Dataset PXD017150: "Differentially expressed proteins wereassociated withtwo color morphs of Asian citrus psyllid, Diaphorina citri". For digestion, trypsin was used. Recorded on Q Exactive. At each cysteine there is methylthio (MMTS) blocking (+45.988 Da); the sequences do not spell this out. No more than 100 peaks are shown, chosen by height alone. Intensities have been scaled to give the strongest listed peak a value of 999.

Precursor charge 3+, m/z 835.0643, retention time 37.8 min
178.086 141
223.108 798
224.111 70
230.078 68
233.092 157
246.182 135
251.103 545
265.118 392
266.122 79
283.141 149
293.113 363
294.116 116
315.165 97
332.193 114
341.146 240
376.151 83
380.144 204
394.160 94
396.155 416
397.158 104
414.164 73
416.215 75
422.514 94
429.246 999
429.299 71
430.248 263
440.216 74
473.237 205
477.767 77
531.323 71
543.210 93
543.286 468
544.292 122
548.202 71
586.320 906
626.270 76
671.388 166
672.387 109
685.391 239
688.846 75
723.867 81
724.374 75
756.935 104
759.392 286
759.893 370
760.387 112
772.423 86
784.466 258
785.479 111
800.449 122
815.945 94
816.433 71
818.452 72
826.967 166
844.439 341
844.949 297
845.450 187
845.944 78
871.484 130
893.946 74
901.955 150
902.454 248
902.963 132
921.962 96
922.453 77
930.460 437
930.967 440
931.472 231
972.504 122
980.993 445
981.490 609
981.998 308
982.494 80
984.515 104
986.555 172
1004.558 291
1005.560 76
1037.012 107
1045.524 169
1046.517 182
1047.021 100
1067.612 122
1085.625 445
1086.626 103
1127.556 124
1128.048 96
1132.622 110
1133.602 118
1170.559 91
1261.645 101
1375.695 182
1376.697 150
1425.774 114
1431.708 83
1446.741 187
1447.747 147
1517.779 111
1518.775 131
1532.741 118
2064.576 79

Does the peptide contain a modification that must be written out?
Yes (deamidation on N7).

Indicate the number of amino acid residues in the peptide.
It contains 23 residues.

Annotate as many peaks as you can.
223.11 a2; 224.11 a2 M+1; 230.08 internal GN(deam)G; 233.09 b2-18; 251.10 b2; 265.12 internal YE-28; 266.12 internal YE-28 M+1; 283.14 internal PGQ; 293.11 internal YE; 294.12 internal YE M+1; 315.17 y3-17; 332.19 y3; 376.15 internal YET-18; 380.14 internal SYE; 394.16 internal YET; 396.16 b3-18; 397.16 b3-18 M+1; 414.16 b3; 429.25 y4; 430.25 y4 M+1; 543.21 b4; 543.29 y5; 544.29 y5 M+1; 671.39 y6; 672.39 y6 M+1; 723.87 y13^2; 724.37 y13^2 M+1; 759.39 y14^2; 759.89 y14^2 M+1; 784.47 y7; 815.95 y15^2; 844.44 y16^2; 901.96 y17^2; 902.45 y17^2 M+1; 902.96 y17^2 M+2; 921.96 y18-17^2; 930.46 y18^2; 930.97 y18^2 M+1; 931.47 y18^2 M+2; 980.99 y19^2; 981.49 y19^2 M+1; 982.00 y19^2 M+2; 982.49 y19^2 M+3; 1004.56 y9; 1005.56 y9 M+1; 1037.01 y20-17^2; 1045.52 y20^2; 1132.62 y10; 1170.56 y22^2; 1261.65 y11; 1375.70 y12; 1376.70 y12 M+1; 1446.74 y13; 1447.75 y13 M+1; 1517.78 y14; 1518.78 y14 M+1

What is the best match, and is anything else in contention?
YSYETGN(deam)GIAANEQGYLKNPGQK 0.99